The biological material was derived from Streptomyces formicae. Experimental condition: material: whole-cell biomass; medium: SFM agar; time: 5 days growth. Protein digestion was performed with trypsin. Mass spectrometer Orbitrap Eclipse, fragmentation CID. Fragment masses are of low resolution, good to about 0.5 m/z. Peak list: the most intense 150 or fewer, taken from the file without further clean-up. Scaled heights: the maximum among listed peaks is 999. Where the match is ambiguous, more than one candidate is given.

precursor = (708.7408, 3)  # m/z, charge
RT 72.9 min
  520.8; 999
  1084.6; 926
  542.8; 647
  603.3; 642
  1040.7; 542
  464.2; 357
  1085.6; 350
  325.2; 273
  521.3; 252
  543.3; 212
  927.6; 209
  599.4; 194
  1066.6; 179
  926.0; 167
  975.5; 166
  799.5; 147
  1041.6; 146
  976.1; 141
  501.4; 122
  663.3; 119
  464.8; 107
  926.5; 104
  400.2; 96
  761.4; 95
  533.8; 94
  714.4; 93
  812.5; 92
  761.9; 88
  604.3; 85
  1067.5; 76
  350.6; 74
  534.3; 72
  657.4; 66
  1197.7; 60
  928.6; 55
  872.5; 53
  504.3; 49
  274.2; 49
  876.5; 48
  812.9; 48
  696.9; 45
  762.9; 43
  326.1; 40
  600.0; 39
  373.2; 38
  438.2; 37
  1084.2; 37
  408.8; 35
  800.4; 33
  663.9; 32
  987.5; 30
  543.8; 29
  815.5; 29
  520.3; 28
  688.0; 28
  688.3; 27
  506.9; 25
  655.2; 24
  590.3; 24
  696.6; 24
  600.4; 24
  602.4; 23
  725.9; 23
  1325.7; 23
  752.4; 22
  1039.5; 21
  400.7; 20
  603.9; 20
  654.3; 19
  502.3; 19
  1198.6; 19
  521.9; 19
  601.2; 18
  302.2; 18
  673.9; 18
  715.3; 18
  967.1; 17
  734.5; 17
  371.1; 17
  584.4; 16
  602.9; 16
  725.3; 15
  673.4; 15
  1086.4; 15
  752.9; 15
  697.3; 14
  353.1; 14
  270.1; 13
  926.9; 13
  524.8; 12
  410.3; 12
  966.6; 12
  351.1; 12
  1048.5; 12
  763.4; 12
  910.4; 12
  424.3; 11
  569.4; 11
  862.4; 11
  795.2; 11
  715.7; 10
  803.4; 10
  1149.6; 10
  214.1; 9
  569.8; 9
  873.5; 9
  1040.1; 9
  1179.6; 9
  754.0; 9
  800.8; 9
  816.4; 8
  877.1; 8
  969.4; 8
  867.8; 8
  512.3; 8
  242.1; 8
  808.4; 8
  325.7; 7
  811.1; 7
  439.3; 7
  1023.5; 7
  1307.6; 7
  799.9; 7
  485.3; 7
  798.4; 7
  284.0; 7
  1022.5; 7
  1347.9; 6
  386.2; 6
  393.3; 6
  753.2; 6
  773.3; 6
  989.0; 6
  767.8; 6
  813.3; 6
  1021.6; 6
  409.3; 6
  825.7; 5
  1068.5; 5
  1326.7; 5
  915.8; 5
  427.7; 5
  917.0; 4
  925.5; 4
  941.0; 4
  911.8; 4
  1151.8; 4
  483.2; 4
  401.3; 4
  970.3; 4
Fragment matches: 274.2 y2 +VR; 373.2 y3 +V; 501.4 y4 +Q; 657.4 y6 +GV; 714.4 y7 +G; 815.5 y8 +T; 872.5 y9 +G; 987.5 y10 +D; 1084.6 y11 +P; 542.8 y11++; 1197.7 y12 +L; 599.4 y12++; 1325.7 y13 +Q; 663.3 y13++; 761.4 y15++ +PV; 504.3 b2 +[TMTpro]-AQ; 603.3 b3 +V; 799.5 b5 +PV; 927.6 b6 +Q; 464.2 b6++; 1040.7 b7 +L; 520.8 b7++; 812.5 b14++; 876.5 b15++ +Q; 926.0 b16++ +V; 975.5 b17++ +V; 1066.6 y11-H2O; 533.8 y11-H2O++; 590.3 y12-H2O++; 752.4 y15-H2O++; 696.9 b11-H2O++; 502.3 y4 M+1; 715.3 y7 M+1; 816.4 y8 M+1; 873.5 y9 M+1; 928.6 b6 M+1; 1041.6 b7 M+1; 1067.5 y11-H2O M+1; 1085.6 y11 M+1; 1198.6 y12 M+1; 1326.7 y13 M+1
Peptide call: [TMTpro]-AQVPVQLPDGTGGVQVVR (prob. 99%)
Calculated mass: 2123.2023 Da
Precursor mass error: -0.8 ppm
Matched intensity: 71%
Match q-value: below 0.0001
Protein match: DUF3710 domain-containing protein (KY5_5998, A0A291QHM4)
Location: 146-163
Organism: Streptomyces formicae